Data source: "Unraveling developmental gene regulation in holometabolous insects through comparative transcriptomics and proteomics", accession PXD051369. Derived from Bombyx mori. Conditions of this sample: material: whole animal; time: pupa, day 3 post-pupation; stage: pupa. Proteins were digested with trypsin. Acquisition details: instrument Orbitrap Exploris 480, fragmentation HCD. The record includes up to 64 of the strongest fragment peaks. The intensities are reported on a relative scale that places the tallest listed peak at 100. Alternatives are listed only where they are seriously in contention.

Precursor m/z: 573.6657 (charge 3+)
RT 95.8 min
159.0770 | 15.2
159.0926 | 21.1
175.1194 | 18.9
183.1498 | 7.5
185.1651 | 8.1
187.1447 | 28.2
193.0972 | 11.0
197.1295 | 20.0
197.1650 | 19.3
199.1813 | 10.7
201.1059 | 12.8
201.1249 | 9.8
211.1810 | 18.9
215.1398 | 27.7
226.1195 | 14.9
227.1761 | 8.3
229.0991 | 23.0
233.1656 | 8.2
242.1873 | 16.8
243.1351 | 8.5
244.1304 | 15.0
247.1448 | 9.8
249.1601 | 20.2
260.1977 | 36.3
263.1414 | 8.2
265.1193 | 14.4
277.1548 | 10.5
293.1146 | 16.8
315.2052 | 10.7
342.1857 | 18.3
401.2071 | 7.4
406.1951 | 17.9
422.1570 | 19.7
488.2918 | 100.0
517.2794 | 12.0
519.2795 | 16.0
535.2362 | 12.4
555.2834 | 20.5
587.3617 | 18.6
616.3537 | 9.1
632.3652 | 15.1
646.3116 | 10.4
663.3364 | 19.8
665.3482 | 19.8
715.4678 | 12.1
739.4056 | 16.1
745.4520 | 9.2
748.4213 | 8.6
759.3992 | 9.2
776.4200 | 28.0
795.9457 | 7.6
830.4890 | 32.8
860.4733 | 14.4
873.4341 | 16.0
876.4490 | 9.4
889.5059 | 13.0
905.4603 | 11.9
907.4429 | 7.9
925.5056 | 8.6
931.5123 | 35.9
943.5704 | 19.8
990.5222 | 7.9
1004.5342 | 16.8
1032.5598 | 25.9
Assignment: KLYEELLDKVPMLK (prob. 0.99)
PTMs: none
Formula: C80H135N17O22S
Theoretical neutral mass: 1717.9688 Da
Error: +3.7 ppm
Intensity explained: 36%
Protein: cAMP-dependent protein kinase type II regulatory subunit (100126870, A8WFD8)
Location: 236-249
Organism: Bombyx mori
Measured neutral mass: 1717.975 Da
Order taken from the database: Y3-E5, P11-M12, L13-K14
Peak annotations: 242.19 -> b2, 260.20 -> y2, 342.19 -> int. PML, 422.16 -> int. YEE, 488.29 -> y4, 587.36 -> y5, 616.35 -> b10++, 646.31 -> b5-NH3, 663.34 -> b5, 739.41 -> y12++, 759.40 -> b6-NH3, 776.42 -> b6, 795.95 -> y13++, 830.49 -> y7, 889.51 -> b7, 943.57 -> y8, 1004.53 -> b8